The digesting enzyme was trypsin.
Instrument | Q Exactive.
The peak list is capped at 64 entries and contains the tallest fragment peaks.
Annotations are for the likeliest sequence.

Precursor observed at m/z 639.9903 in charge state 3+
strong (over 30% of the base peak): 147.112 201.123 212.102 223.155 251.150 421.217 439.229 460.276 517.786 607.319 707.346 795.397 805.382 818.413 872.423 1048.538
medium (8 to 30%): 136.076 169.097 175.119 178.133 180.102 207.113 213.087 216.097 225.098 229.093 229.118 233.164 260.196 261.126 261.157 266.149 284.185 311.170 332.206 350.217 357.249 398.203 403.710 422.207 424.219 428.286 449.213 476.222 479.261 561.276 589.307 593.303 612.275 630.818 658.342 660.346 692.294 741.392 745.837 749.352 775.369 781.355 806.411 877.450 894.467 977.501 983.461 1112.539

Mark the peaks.
y1 = 147.112, y2 = 260.196, y3 = 357.249, y4 = 428.286, y6 = 658.342, y7 = 795.397, y7^2 = 398.203, y8 = 894.467, y10 = 1112.539, b2 = 251.150, b3 = 350.217, b4 = 479.261, b5 = 593.303, b6 = 707.346, b7 = 806.411, b7^2 = 403.710, b8 = 877.450, b8^2 = 439.229, b13^2 = 745.837, b14^2 = 781.355, y9-CH4SO = 977.501, y10-CH4SO = 1048.538, b3-H2O = 332.206, a2 = 223.155, AP internal = 169.097, VE-CO internal = 201.123, NN internal = 229.093, VE internal = 229.118

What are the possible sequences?
HLVENNVAM[Oxidation]VHDDAPLK
Conf.: confident

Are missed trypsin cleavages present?
Zero.

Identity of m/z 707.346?
Ion: b6. m/z: 707.346. Corresponds to the first 6 residues (HLVENN), charge 1+.

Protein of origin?
Vitellogenin 2 (vtg2, Q1MTC4), residues 316 to 332.

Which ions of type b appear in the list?
b2, b3, b4, b5, b6, b7, b8, b13 and b14.